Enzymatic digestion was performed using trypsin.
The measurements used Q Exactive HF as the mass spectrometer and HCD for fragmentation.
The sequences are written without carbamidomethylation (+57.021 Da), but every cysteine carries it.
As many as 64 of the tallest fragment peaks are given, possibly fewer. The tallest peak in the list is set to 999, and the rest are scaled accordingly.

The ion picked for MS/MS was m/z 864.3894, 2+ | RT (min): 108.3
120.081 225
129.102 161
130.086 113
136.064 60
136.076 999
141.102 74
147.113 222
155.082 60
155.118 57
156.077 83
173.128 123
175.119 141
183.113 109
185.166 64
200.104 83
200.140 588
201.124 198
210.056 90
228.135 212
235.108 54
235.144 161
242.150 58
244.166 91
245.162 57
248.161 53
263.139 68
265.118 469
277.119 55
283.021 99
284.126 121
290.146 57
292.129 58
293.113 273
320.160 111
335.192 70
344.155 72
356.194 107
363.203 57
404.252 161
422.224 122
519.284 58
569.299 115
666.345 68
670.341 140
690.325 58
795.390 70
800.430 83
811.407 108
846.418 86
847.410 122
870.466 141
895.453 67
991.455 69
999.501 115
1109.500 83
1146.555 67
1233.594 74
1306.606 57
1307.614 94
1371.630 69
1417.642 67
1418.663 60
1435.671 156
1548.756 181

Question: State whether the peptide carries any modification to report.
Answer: No, none.

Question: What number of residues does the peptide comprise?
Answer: Peptide length = 15 residues.

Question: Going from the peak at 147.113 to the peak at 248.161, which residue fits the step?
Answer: The gap amounts to 101.048; the matching residue is threonine (T) at residue mass 101.048.

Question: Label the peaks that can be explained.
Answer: {"147.113": "y1 +K", "248.161": "y2 +T", "335.192": "y3 +S", "422.224": "y4 +S", "569.299": "y5 +F", "670.341": "y6 +T", "870.466": "y8 +SI", "999.501": "y9 +E", "1233.594": "y11 +SF", "1435.671": "y13 +SD", "293.113": "b2 +YE", "129.102": "y1-H2O", "130.086": "y1-NH3", "1417.642": "y13-H2O", "265.118": "a2", "173.128": "internal SI-CO", "183.113": "internal SI-H2O", "201.124": "internal SI", "235.108": "internal SF", "277.119": "internal FE", "120.081": "imm F", "136.076": "imm Y"}

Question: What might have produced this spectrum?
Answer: {"YESDSFESITFSSTK": 0.99}
Another precursor seems to contribute: NIQAEEM(ox)VEFDSGIK/2 at m/z 863.41, with b2 228.135, b3 356.194, y4 404.252, y6 666.345, y7 795.390